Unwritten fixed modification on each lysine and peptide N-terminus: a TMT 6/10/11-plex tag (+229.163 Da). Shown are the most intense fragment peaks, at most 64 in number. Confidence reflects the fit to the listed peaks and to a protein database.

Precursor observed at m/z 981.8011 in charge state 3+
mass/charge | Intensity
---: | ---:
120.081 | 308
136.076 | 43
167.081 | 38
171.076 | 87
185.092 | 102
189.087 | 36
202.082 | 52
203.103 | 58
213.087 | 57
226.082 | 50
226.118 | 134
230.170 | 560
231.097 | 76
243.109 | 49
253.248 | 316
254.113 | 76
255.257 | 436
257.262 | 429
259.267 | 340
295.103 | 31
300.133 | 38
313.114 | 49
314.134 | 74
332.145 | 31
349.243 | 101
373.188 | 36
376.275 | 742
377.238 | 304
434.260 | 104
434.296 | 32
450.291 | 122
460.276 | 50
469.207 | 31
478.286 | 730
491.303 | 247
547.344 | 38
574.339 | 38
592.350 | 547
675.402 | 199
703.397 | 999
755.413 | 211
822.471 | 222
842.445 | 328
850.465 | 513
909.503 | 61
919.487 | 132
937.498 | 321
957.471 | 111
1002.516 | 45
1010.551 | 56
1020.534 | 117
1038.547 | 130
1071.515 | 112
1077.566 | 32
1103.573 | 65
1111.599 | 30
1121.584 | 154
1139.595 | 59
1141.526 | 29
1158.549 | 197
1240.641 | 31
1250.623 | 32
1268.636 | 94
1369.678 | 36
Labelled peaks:
y1 +K: 376.275
y2 +D: 491.303
y3 +T: 592.350
y4 +Y: 755.413
y5 +S: 842.445
y6 +D: 957.471
y7 +N: 1071.515
y8 +S: 1158.549
b1 +F: 377.238
b2 +T: 478.286
b4 +PQ: 703.397
b5 +F: 850.465
b6 +S: 937.498
b7 +T: 1038.547
b8 +T: 1139.595
b9 +E: 1268.636
b10 +T: 1369.678
y3-H2O: 574.339
y8-NH3: 1141.526
b2-H2O: 460.276
b6-H2O: 919.487
b7-H2O: 1020.534
b8-H2O: 1121.584
b9-H2O: 1250.623
a1: 349.243
a2: 450.291
a3: 547.344
a4: 675.402
a5: 822.471
a6: 909.503
a7: 1010.551
a8: 1111.599
a9: 1240.641
internal ST-H2O: 171.076
internal TT-H2O: 185.092
internal ST: 189.087
internal SN: 202.082
internal TT: 203.103
internal TE-H2O: 213.087
internal PQ: 226.118
internal TE: 231.097
internal NQ: 243.109
internal TTE-H2O: 314.134
internal TTE: 332.145
internal PQF: 373.188
Imm-F: 120.081
Imm-Y: 136.076
tag ion: 230.170
Peptide candidates:
1) FTPQFSTTETSSNQSNDSYTDK [high, 99%]
Monoisotopic mass: 2942.3823 Da
Precursor mass error: -0.3 ppm
Order not shown by the fragments: P3-Q4, S11-Q14

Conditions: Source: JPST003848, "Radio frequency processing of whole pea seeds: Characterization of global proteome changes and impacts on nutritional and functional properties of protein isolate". Source organism: Lathyrus oleraceus subsp. oleraceus. Recorded for this sample: material: seed protein isolate. Enzyme: trypsin. The mass spectrometer was Q Exactive.